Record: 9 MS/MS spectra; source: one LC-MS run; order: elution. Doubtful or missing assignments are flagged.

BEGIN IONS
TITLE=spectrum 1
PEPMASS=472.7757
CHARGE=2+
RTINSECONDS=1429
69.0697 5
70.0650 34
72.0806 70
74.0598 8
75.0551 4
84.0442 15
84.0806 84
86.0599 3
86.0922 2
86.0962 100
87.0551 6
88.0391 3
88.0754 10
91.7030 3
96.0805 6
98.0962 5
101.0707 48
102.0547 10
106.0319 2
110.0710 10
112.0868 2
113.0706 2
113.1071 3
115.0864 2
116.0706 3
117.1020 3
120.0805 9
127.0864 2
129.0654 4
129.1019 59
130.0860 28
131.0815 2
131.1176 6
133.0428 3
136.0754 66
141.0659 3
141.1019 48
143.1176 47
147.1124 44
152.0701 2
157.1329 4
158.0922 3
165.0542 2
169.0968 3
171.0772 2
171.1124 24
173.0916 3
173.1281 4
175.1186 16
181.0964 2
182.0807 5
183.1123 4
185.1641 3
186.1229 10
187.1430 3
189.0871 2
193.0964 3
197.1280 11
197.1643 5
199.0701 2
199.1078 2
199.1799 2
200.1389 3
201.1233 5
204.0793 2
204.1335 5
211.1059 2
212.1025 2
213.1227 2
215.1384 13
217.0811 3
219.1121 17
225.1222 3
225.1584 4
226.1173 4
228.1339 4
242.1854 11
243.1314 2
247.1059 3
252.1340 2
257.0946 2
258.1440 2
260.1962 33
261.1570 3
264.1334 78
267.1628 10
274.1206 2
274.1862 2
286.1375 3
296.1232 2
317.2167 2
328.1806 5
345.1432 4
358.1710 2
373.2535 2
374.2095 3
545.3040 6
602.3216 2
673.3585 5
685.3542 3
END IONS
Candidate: no reliable match
Precursor neutral mass: 943.537 Da

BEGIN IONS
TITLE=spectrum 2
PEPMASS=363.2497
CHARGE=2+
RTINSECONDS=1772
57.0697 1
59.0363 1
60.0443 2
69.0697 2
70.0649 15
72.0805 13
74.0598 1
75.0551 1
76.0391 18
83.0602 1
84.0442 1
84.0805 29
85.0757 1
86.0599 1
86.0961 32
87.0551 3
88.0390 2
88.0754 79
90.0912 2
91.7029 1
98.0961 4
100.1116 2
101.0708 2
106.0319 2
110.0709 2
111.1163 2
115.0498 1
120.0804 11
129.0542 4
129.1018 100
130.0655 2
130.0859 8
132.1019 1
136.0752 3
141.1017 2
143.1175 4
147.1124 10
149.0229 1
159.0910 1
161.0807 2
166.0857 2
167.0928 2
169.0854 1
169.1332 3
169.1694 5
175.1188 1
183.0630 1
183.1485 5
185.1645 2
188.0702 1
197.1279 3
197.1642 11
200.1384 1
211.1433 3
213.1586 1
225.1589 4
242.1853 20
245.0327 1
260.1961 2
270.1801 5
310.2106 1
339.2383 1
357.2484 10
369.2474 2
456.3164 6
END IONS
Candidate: none found
Precursor neutral mass: 724.485 Da

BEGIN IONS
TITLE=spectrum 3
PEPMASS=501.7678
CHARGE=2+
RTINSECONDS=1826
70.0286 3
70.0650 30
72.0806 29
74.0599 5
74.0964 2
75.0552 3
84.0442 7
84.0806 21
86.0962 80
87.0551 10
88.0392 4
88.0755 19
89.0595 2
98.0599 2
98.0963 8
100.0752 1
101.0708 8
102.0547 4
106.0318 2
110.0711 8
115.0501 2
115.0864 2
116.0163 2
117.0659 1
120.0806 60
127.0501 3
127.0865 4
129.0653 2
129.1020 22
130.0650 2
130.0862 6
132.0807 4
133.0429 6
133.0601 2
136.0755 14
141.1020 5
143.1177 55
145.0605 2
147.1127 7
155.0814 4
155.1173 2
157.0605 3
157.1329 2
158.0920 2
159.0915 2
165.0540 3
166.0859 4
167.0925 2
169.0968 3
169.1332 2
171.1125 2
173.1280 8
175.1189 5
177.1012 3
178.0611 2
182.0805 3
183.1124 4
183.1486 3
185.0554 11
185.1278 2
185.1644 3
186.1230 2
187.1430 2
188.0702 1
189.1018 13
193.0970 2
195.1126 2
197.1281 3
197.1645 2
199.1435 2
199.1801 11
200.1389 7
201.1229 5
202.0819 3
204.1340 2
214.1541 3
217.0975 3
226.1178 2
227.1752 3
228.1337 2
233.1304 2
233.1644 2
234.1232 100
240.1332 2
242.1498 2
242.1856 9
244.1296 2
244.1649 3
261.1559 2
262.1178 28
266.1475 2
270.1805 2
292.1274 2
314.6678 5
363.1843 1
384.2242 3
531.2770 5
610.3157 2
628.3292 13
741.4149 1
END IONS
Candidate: (cam)-GFLPPASEK
Probability: 65%
Precursor neutral mass: 1001.521 Da
What each peak is:
mz,ion
234.1232,a2
86.0962,L/I immonium
120.0806,F immonium
70.0650,P immonium
262.1178,b2
129.1020,y1-H2O
84.0806,K-NH3 immonium
628.3292,y6
87.0551,a1
84.0442,E-H2O immonium
147.1127,y1
130.0862,y1-NH3
314.6678,y6^2
141.1020,int PA-CO
531.2770,y5
102.0547,E immonium
169.0968,int PA
610.3157,y6-H2O
115.0501,b1
195.1126,int PP
266.1475,int PPA
363.1843,y3
741.4149,y7

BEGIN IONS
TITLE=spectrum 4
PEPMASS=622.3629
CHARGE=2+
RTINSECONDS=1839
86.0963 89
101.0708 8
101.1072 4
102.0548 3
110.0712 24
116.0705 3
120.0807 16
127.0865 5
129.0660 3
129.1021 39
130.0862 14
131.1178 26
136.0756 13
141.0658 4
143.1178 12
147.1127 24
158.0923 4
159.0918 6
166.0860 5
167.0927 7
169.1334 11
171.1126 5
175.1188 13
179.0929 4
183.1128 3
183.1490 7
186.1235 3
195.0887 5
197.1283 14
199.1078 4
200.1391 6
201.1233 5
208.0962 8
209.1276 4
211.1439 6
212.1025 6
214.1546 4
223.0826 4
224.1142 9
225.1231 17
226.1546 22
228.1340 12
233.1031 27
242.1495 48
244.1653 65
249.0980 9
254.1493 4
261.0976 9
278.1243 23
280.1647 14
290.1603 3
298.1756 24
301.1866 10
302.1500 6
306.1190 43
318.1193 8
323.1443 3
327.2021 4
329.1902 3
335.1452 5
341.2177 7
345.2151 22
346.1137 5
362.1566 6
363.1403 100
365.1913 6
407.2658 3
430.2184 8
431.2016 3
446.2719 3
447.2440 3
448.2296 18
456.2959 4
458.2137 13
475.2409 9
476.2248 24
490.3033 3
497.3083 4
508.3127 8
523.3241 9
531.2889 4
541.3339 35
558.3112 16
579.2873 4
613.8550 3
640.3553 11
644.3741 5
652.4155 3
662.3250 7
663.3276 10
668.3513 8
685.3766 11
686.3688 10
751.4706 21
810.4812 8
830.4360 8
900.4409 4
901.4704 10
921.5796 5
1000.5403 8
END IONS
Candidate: QH(cam)GIPIPVTPK
Probability: 70%
Precursor neutral mass: 1242.711 Da
What each peak is:
mz,ion
363.1403,b3-NH3
86.0963,L/I immonium
244.1653,y2
306.1190,b2-NH3
129.1021,y1-H2O
541.3339,y5
298.1756,int PVT
476.2248,b4-NH3
147.1127,y1
110.0712,H immonium
226.1546,y2-H2O
345.2151,y3
751.4706,y7
197.1283,int PV
280.1647,int PVT-H2O
130.0862,y1-NH3
143.1178,int GI-CO
169.1334,int PV-CO
685.3766,b6-H2O
686.3688,b6-NH3
523.3241,y5-H2O
475.2409,b4-H2O
101.0708,a1
508.3127,int PIPVT
183.1490,int IP-CO
362.1566,b3-H2O
211.1439,int IP
365.1913,int H(cam)GI
921.5796,y9
171.1126,int GI
201.1233,int VT
327.2021,y3-H2O
199.1078,int TP
101.1072,K immonium
407.2658,int PIPV
613.8550,prec-NH3^2
183.1128,int VT-H2O
323.1443,b2

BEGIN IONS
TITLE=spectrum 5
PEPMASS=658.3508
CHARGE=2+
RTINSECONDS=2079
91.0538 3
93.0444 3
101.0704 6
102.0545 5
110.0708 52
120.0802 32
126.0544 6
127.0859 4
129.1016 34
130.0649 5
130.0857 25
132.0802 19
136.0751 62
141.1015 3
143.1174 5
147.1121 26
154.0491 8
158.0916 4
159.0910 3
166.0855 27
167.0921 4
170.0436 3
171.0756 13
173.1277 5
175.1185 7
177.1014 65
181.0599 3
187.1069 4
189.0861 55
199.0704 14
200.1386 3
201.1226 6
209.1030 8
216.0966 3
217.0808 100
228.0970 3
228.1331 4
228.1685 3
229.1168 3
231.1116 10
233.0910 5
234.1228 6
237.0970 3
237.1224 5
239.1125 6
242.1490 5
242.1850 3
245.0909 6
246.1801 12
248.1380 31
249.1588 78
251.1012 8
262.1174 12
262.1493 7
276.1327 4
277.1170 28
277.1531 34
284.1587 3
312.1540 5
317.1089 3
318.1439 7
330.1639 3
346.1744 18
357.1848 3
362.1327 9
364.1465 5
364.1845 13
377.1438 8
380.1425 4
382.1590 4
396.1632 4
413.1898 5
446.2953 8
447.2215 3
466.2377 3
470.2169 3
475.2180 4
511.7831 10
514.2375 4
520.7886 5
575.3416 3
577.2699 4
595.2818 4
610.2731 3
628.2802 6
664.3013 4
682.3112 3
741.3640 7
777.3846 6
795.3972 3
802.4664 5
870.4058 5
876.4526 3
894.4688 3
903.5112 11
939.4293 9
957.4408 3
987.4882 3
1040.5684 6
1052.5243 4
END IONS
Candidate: (cam)-FAHTNIESLVK
Probability: 50%
Precursor neutral mass: 1314.687 Da
What each peak is:
mz,ion
177.1014,a1
110.0708,H immonium
129.1016,y1-H2O
120.0802,F immonium
248.1380,a2
147.1121,y1
130.0857,y1-NH3
246.1801,y2
903.5112,y8
511.7831,y9-H2O^2
939.4293,b8-H2O
446.2953,y4
741.3640,b6
628.2802,b5
1040.5684,y9
870.4058,b7
102.0545,E immonium
413.1898,b3
520.7886,y9^2
802.4664,y7
312.1540,int IES-H2O
276.1327,b2
514.2375,b4
957.4408,b8
228.1685,y2-H2O
466.2377,int HTNI
470.2169,b8-H2O^2
330.1639,int IES
610.2731,b5-H2O
575.3416,y5

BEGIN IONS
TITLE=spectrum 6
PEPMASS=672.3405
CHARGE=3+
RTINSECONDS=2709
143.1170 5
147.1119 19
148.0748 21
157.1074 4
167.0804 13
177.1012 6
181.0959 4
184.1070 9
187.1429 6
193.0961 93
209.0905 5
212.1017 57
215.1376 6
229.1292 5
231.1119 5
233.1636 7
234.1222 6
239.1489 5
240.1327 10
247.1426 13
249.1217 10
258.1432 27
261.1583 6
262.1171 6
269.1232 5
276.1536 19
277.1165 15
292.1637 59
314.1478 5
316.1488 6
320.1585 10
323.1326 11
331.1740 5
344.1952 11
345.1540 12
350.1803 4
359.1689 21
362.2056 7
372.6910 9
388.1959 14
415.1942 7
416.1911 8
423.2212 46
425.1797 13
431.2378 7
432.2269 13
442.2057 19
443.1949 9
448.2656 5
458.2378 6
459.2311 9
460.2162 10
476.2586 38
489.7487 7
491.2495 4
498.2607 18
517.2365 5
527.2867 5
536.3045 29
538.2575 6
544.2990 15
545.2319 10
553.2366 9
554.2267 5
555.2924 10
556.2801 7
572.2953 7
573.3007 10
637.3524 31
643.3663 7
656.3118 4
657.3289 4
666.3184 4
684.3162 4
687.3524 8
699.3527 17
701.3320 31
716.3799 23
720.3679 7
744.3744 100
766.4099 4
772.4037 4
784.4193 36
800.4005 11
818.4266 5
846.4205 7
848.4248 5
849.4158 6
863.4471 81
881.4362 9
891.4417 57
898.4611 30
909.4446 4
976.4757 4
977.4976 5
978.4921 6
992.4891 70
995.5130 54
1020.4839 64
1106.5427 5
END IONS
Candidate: (cam)-YVRPGGGFEPNFTLFEK
Probability: 75%
Precursor neutral mass: 2014.000 Da
What each peak is:
mz,ion
744.3744,b7
193.0961,a1
863.4471,a8
992.4891,a9
1020.4839,b9
292.1637,a2
212.1017,int PN
891.4417,b8
995.5130,y8
423.2212,y3
476.2586,b3
784.4193,y6
637.3524,y5
898.4611,y7
536.3045,y4
258.1432,y2-H2O
716.3799,a7
359.1689,int PNF
276.1536,y2
147.1119,y1
498.2607,y8^2
277.1165,int FE
344.1952,int FTL-H2O
460.2162,int PNFT
545.2319,int PGGGFE
249.1217,int FT
573.3007,int PNFTL
320.1585,b2
459.2311,b3-NH3
184.1070,int PN-CO
372.6910,b7^2
881.4362,y7-NH3
687.3524,b6
416.1911,int PGGGF
556.2801,b4-NH3
720.3679,int PNFTLF
362.2056,int FTL
489.7487,y8-NH3^2
233.1636,int LF-CO
262.1171,int NF
234.1222,int NF-CO
215.1376,int TL
187.1429,int TL-CO
261.1583,int LF
978.4921,y8-NH3
269.1232,int PGGG
848.4248,y15^2
231.1119,int FT-H2O
1106.5427,y9-H2O
977.4976,y8-H2O
448.2656,a3
491.2495,int TLFE
656.3118,y11-NH3^2
766.4099,y6-H2O

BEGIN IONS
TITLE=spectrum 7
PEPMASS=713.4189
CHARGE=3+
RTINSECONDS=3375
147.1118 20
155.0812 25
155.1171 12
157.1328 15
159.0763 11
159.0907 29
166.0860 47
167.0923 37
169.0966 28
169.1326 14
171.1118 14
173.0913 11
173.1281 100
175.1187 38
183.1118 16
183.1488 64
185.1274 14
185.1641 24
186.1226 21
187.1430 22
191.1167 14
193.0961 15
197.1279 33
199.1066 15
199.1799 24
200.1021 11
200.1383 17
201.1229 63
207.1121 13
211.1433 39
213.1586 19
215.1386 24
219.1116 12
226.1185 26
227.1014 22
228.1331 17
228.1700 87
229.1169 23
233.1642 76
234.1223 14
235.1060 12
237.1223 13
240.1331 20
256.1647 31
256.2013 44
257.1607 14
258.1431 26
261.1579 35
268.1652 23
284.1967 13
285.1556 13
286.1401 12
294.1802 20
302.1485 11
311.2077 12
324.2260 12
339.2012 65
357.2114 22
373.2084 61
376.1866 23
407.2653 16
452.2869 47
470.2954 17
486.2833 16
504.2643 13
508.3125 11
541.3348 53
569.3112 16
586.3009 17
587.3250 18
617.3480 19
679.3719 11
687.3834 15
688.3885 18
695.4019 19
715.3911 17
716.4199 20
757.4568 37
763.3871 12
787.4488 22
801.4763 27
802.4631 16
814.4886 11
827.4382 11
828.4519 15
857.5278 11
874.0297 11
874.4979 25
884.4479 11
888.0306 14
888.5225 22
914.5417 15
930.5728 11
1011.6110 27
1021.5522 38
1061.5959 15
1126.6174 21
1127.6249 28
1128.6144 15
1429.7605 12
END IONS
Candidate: (cam)-VVTIAPGLFATPLLTTLPEK
Probability: 75%
Precursor neutral mass: 2137.235 Da
What each peak is:
mz,ion
228.1700,a2
339.2012,b3-H2O
373.2084,y3
541.3348,b5
452.2869,b4-H2O
256.1647,b2
1127.6249,b11
1011.6110,y9
801.4763,y7
226.1185,int APG
258.1431,y2-H2O
268.1652,int PGL
357.2114,b3
147.1118,y1
695.4019,b7
688.3885,y6
470.2954,b4
486.2833,y4
914.5417,y8
324.2260,int PLL

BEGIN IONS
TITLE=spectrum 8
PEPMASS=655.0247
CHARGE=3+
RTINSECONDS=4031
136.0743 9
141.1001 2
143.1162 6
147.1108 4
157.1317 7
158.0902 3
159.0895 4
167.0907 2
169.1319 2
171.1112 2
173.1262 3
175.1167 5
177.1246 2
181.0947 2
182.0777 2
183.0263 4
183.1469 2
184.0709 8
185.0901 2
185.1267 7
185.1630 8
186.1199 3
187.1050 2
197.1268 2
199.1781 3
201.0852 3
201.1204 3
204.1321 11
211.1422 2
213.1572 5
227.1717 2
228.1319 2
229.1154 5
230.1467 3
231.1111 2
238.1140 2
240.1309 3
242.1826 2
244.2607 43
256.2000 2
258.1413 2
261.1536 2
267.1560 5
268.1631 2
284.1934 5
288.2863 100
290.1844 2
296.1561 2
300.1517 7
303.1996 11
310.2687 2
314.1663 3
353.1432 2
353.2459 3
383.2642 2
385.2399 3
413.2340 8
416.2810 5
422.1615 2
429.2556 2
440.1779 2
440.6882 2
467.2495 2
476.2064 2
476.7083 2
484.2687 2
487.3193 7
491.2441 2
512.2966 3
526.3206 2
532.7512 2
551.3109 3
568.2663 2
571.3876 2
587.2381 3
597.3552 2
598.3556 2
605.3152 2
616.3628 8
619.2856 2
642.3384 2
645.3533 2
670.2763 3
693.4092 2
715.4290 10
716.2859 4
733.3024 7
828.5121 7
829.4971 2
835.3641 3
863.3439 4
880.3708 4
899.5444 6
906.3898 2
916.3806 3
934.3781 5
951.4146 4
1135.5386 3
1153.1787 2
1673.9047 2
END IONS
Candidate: (cam)-GPGTSFEFALAIVEALVGK
Probability: 75%
Precursor neutral mass: 1962.052 Da
What each peak is:
mz,ion
204.1321,y2
303.1996,y3
715.4290,y7
616.3628,y6
733.3024,b7
828.5121,y8
487.3193,y5
899.5444,y9
416.2810,y4
951.4146,b9
147.1108,y1
880.3708,b8
186.1199,y2-H2O
1135.5386,b11
187.1050,y2-NH3
598.3556,y6-H2O

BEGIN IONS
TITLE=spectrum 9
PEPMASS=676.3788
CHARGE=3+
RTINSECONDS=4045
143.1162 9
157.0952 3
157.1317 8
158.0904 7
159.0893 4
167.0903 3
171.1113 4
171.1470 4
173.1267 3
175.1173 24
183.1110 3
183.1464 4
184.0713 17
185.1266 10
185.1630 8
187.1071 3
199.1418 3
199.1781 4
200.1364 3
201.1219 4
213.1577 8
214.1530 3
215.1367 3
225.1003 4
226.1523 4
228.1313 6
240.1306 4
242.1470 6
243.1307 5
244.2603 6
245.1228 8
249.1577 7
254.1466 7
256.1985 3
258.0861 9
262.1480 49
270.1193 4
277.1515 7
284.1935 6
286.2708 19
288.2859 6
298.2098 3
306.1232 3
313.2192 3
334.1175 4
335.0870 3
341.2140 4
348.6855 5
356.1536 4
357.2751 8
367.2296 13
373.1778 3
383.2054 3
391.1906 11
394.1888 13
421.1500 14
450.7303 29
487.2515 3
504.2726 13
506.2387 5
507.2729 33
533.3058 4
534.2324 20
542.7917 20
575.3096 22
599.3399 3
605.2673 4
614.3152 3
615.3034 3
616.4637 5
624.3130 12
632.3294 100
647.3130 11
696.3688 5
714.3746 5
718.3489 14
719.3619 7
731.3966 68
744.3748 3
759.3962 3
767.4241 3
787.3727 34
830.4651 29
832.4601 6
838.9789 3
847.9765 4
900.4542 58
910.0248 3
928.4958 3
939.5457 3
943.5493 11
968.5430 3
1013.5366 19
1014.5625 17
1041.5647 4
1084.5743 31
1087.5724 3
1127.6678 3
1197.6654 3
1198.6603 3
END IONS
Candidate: (cam)-VPIPC(cam)YLIALVVGALESR
Probability: 90%
Modified residues: carbamidomethylation on the N-terminus and carbamidomethylation on C5 | Molecular formula: C93H155N23O25S | Error: -6.9 ppm | Share of listed intensity explained: 68% | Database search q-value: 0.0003 | Precursor neutral mass: 2026.115 Da | Order not fixed by the main ion series: P4-C5
What each peak is:
mz,ion
632.3294,y6
731.3966,y7
900.4542,b7
262.1480,y2
787.3727,b6
1084.5743,b9
830.4651,y8
175.1173,y1
575.3096,y5
534.2324,int IPC(cam)Y
1013.5366,b8
421.1500,int PC(cam)Y
718.3489,int PC(cam)YLIA
367.2296,b3
504.2726,y4
624.3130,b5
943.5493,y9
391.1906,y3
647.3130,int PC(cam)YLI
185.1266,int IA
258.0861,int PC(cam)
213.1577,int LV
185.1630,int LV-CO
245.1228,y2-NH3
157.1317,int IA-CO
249.1577,int YL-CO
158.0904,y1-NH3
254.1466,b2
277.1515,int YL
242.1470,int GAL
228.1313,int VGA
284.1935,int ALV
714.3746,y7-NH3
243.1307,int LE
226.1523,a2
171.1470,int VV-CO
341.2140,int VGAL
298.2098,int LIA
615.3034,y6-NH3
157.0952,b1
614.3152,y6-H2O
1127.6678,y11
199.1418,int VV
487.2515,y4-NH3
215.1367,int LE-CO
1198.6603,b10 isotope
373.1778,y3-H2O
1197.6654,b10

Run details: Runs compare knockout and wild-type samples across two acquisition batches. The later batch pairs liver and lung samples from individual knockout and wild-type animals; the earlier batch splits samples into H and L groups. Sample conditions: genotype: wild type. Protease: trypsin. Acquired with HCD fragmentation.